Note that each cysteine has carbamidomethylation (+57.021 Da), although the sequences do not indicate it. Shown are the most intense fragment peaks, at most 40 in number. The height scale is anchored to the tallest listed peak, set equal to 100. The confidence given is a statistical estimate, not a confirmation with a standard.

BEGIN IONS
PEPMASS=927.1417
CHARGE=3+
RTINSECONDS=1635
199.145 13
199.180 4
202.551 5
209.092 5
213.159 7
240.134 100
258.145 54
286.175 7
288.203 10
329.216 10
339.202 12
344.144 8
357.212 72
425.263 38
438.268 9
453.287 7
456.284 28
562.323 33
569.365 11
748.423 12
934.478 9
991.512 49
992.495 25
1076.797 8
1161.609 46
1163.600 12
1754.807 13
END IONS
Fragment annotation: y2 (288.203), y3 (425.263), y4 (562.323), y6 (748.423), y8 (934.478), y9 (991.512), y11 (1161.609), y16 (1754.807), b3 (258.145), b4 (357.212), b5 (456.284), b6 (569.365), b3-18 (240.134), b4-18 (339.202), b5-18 (438.268), a4 (329.216), int. VV (199.145), int. VI (213.159), int. SVV (286.175), int. DEV (344.144)
Proposed sequence: ASVVVIIDEVDSNNYGLGGESVHHLR [probable, 90%]
Formula: C120H191N35O41; Calculated monoisotopic mass: 2778.3937 Da; Share of listed intensity explained: 89%; Bond coverage: 12 of 25; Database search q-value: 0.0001; Measured neutral mass: 2778.403 Da; Order taken from the database: A1-V3, I7-V10, D11-Y15, G16-L17, G19-E20, S21-V22, L25-R26

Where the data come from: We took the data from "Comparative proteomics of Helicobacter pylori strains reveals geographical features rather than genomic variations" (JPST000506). Sample details: organism: Helicobacter pylori. enzyme=trypsin.